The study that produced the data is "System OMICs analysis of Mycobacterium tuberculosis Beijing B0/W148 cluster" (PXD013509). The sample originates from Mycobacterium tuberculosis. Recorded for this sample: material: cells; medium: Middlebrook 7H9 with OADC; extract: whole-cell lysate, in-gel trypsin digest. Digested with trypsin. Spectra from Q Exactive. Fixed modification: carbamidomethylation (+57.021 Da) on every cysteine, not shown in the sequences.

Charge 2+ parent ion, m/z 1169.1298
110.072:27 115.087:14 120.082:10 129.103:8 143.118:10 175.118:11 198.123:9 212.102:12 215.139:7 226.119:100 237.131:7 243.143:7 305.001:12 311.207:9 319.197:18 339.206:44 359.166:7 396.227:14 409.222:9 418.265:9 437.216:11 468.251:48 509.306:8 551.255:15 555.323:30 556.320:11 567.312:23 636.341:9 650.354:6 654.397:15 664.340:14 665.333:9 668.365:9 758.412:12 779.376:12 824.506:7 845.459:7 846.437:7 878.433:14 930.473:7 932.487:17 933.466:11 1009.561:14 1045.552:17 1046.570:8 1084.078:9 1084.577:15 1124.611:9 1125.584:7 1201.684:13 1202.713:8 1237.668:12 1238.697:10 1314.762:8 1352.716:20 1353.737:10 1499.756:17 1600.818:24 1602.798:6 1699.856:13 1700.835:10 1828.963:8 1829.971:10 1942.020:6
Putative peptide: GIPQIEVTFDIDANGIVHVTAK
Estimated probability: 99%
Error: +3.2 ppm; Matched intensity: 37%; Cleavages seen: 14 of 21; Source protein: Chaperone protein DnaK (dnaK, P9WMJ9); Species: Mycobacterium tuberculosis; Order not shown by the fragments: G1-I2, P3-Q4, E6-V7, A13-N14, G15-I16, T20-K22
Peak annotations:
y3	319.197
y4	418.265
y5	555.323
y6	654.397
y8	824.506
y10	1009.561
y11	1124.611
y12	1237.668
y13	1352.716
y14	1499.756
y15	1600.818
y17	1828.963
y18	1942.020
y20++	1084.078
b4	396.227
b5	509.306
y1-H2O	129.103
a2	143.118
internal-HVTA	409.222
internal-PQIEV	567.312
imm(H)	110.072
imm(F)	120.082
y20++ isotope	1084.577
y17 isotope	1829.971